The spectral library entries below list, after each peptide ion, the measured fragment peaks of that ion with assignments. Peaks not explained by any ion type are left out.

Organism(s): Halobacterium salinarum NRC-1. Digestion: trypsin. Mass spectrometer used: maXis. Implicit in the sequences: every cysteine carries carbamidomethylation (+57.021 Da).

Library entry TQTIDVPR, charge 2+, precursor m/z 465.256
158.092	3	y1-NH3
175.118	12	y1
187.144	13	int(TI-CO)
197.128	6	int(VP)
215.138	4	int(TI)
230.115	14	b2
255.146	20	y2-NH3
272.170	20	y2
371.239	40	y3
405.723	4	y7-H2O++
486.266	38	y4
599.350	20	y5
682.388	10	y6-H2O
700.399	100	y6
828.452	5	y7
Confidence in the match: almost certain, 99%

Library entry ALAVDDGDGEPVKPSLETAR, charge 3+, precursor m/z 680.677
175.118	4	y1
185.126	20	b2
288.082	5	int(DDG)
325.222	5	int(PVK)
347.203	5	y3
355.234	7	b4
451.260	5	y8++
728.373	17	y14++
773.412	60	y7
785.884	5	y15++
892.933	32	y17++
1097.626	37	y10
1685.795	75	y16
1855.903	100	y18
2040.020	37	precursor
Confidence in the match: almost certain, 99%

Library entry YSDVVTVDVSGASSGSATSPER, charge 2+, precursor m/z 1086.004
366.129	4	b3
401.213	7	y3
437.203	2	a4
465.198	4	b4
488.243	3	y4
536.271	2	a5
564.260	3	b5
589.293	1	y5
746.366	2	b7-H2O
747.362	4	y7
804.383	2	y8
861.397	2	b8-H2O
879.406	2	b8
960.469	1	b9-H2O
978.452	3	y10
1106.504	7	y12
1193.536	6	y13
1292.602	4	y14
1407.634	11	y15
1607.733	8	y17
2171.009	100	precursor
Confidence in the match: almost certain, 99%

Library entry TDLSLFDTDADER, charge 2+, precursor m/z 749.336
189.084	18	a2
217.081	39	b2
304.156	89	y2
399.184	43	b4-H2O
417.201	49	b4
490.222	18	y4
530.283	25	b5
706.303	53	y6
740.830	18	precursor-NH3++
821.326	43	y7
968.389	100	y8
1081.478	39	y9
1168.504	69	y10
1497.666	33	precursor
Confidence in the match: almost certain, 99%